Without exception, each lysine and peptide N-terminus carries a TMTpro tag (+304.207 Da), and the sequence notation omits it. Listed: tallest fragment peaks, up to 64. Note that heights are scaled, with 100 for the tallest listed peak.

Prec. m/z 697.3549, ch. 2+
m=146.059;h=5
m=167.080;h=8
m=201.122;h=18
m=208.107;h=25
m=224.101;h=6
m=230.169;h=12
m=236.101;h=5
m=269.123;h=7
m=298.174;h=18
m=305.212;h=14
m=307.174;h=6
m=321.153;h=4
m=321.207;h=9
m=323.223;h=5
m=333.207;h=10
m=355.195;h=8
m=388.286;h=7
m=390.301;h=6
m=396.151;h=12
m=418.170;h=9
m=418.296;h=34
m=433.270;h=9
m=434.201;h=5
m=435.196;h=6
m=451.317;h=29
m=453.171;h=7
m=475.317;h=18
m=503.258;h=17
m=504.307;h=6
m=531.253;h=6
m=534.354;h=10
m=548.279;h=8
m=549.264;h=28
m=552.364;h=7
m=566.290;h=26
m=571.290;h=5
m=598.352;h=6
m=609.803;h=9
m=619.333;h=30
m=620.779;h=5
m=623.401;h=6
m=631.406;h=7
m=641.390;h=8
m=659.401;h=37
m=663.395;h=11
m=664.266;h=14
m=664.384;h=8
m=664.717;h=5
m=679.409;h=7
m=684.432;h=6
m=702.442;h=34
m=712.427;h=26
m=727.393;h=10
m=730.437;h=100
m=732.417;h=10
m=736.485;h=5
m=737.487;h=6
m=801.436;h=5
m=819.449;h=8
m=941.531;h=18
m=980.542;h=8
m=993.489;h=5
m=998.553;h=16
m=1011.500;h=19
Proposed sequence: LGPSAPNGPS(ph)I
Probability: 98%
Other contenders: none
Modifications: phosphorylation on S10 | Chemical formula: C52[13C]7H98N13[15N]2O21P | Monoisotopic mass: 1392.6975 Da | Mass error: -1.6 ppm | Cleavages seen: 6 of 10 | Order not shown by the fragments: P3-S4, P6-N7, P9-I11
Peaks accounted for:
201.122  y2-H3PO4
269.123  int(PNG)
298.174  y3-H3PO4
305.212  whole tag
355.195  y4-H3PO4
390.301  a1
396.151  y3
418.296  b1
453.171  y4
475.317  b2
566.290  y6-H3PO4
631.406  a4
641.390  b4-H2O
659.401  b4
664.266  y6
702.442  a5
712.427  b5-H2O
730.437  b5
941.531  b7
980.542  b8-H2O
998.553  b8

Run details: The sample: fraction: 7. Protease: trypsin. Fragmented by HCD.